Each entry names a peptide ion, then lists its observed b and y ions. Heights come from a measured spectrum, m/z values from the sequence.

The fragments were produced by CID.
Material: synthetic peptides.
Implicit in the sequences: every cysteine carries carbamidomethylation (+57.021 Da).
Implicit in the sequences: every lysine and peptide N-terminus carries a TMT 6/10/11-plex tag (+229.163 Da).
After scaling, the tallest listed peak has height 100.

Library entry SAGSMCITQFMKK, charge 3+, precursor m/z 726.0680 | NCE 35
317.202 | 5 b1
367.270 | 4 y2 2+
376.276 | 19 y1
388.239 | 4 b2
432.791 | 4 y3 2+
445.261 | 4 b3
506.325 | 12 y4 2+
532.293 | 9 b4
570.354 | 10 y5 2+
620.878 | 12 y6 2+
663.333 | 14 b5
677.420 | 7 y7 2+
733.534 | 13 y2
757.435 | 8 y8 2+
823.364 | 24 b6
864.574 | 16 y3
866.472 | 7 y10 2+
894.982 | 17 y11 2+
900.964 | 25 b12 2+
930.501 | 19 y12 2+
936.448 | 8 b7
1011.643 | 100 y4
1037.496 | 6 b8
1139.701 | 5 y5
1165.554 | 5 b9
1240.749 | 6 y6
1312.623 | 2 b10
1443.663 | 2 b11

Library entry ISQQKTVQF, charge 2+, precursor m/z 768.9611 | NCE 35
343.254 | 9 b1
430.286 | 4 b2
522.334 | 13 b5 2+
558.345 | 9 b3
572.858 | 30 b6 2+
622.392 | 64 b7 2+
686.403 | 100 b4
851.519 | 6 y5
979.577 | 5 y6
1043.661 | 3 b5
1107.636 | 3 y7
1144.709 | 3 b6
1194.668 | 22 y8
1243.777 | 5 b7

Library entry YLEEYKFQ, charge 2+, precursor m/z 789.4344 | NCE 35
393.234 | 25 b1
506.318 | 16 b2
635.360 | 29 b3
642.866 | 82 b6 2+
651.403 | 14 y3
716.400 | 100 b7 2+
764.403 | 26 b4
814.466 | 23 y4
927.466 | 13 b5
943.509 | 23 y5
1072.551 | 21 y6
1185.635 | 26 y7
1284.724 | 2 b6

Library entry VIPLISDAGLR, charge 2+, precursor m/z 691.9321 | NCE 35
329.239 | 44 b1
416.262 | 91 y4
442.323 | 55 b2
531.289 | 1 y5
539.375 | 2 b3
618.321 | 5 y6
652.460 | 9 b4
731.405 | 4 y7
765.544 | 12 b5
844.489 | 3 y8
852.576 | 3 b6
941.541 | 100 y9
967.603 | 79 b7
1038.640 | 4 b8
1054.625 | 36 y10
1095.661 | 6 b9
1208.745 | 5 b10

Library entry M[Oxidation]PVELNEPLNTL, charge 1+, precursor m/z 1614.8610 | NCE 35
557.329 | 6 y5
573.327 | 5 b3
686.372 | 1 y6
702.369 | 14 b4
800.415 | 2 y7
815.453 | 17 b5
913.499 | 2 y8
929.496 | 17 b6
1042.542 | 3 y9
1058.539 | 100 b7
1155.592 | 3 b8
1238.663 | 50 y11
1268.676 | 20 b9
1382.719 | 33 b10
1483.766 | 31 b11

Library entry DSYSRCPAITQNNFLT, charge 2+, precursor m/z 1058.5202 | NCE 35
345.197 | 13 b1
432.229 | 2 b2
583.777 | 2 b8 2+
595.292 | 3 b3
640.319 | 6 b9 2+
682.325 | 1 b4
690.843 | 1 b10 2+
717.862 | 4 y12 2+
754.872 | 8 b11 2+
811.893 | 17 b12 2+
837.410 | 3 y7
838.426 | 9 b5
868.915 | 85 b13 2+
886.425 | 2 y15 2+
942.449 | 100 b14 2+
950.494 | 1 y8
998.456 | 75 b6
1095.509 | 1 b7
1118.584 | 3 y10
1166.546 | 7 b8
1278.615 | 3 y11
1279.630 | 35 b9
1380.678 | 5 b10
1434.716 | 1 y12
1508.736 | 6 b11
1521.748 | 4 y13
1622.779 | 3 b12
1684.811 | 1 y14
1771.843 | 10 y15

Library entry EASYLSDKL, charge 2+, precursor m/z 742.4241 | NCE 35
359.213 | 14 b1
430.250 | 11 b2
489.360 | 95 y2
517.282 | 12 b3
604.387 | 6 y3
676.877 | 28 b8 2+
680.345 | 16 b4
691.419 | 20 y4
793.429 | 19 b5
804.503 | 15 y5
880.461 | 7 b6
967.566 | 13 y6
995.488 | 100 b7
1054.598 | 19 y7
1125.635 | 21 y8

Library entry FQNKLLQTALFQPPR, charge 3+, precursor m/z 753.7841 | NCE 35
369.224 | 22 y3
377.239 | 12 b1
414.740 | 1 y7 2+
488.803 | 39 b4 2+
497.283 | 10 y4
505.297 | 10 b2
529.293 | 25 y9 2+
545.345 | 46 b5 2+
585.835 | 9 y10 2+
601.887 | 73 b6 2+
619.340 | 7 b3
644.352 | 30 y5
665.916 | 94 b7 2+
716.440 | 43 b8 2+
757.436 | 7 y6
808.500 | 63 b10 2+
821.006 | 4 y12 2+
828.473 | 27 y7
878.028 | 24 y13 2+
882.035 | 27 b11 2+
929.520 | 36 y8
942.057 | 12 y14 2+
946.064 | 100 b12 2+
976.598 | 4 b4
994.590 | 3 b13 2+
1043.117 | 22 b14 2+
1057.579 | 42 y9
1089.682 | 10 b5
1170.663 | 19 y10
1202.766 | 9 b6
1283.747 | 6 y11
1330.825 | 1 b7
1891.121 | 1 b12

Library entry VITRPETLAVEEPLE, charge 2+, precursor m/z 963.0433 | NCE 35
329.239 | 3 b1
358.197 | 10 y3
442.323 | 2 b2
487.240 | 1 y4
543.370 | 1 b3
570.353 | 4 b8 2+
605.871 | 9 b9 2+
655.406 | 16 b10 2+
699.471 | 5 b4
719.927 | 52 b11 2+
784.448 | 100 b12 2+
786.388 | 2 y7
796.524 | 1 b5
832.975 | 39 b13 2+
889.517 | 42 b14 2+
925.567 | 4 b6
1026.615 | 2 b7
1139.699 | 5 b8
1210.736 | 10 b9
1226.615 | 1 y11
1309.804 | 14 b10
1382.716 | 2 y12
1438.847 | 13 b11
1483.764 | 3 y13
1567.889 | 35 b12
1596.848 | 5 y14

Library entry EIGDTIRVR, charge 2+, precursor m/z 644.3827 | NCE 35
272.190 | 4 y4 2+
274.187 | 10 y2
322.714 | 6 y5 2+
359.213 | 100 b1
380.227 | 2 y6 2+
408.738 | 2 y7 2+
430.288 | 10 y3
465.280 | 31 y8 2+
472.297 | 49 b2
507.793 | 16 b7 2+
529.318 | 59 b3
543.373 | 18 y4
557.327 | 63 b8 2+
745.393 | 12 b5
759.447 | 8 y6
816.469 | 14 y7
858.477 | 12 b6
929.553 | 41 y8
1014.578 | 14 b7
1113.646 | 43 b8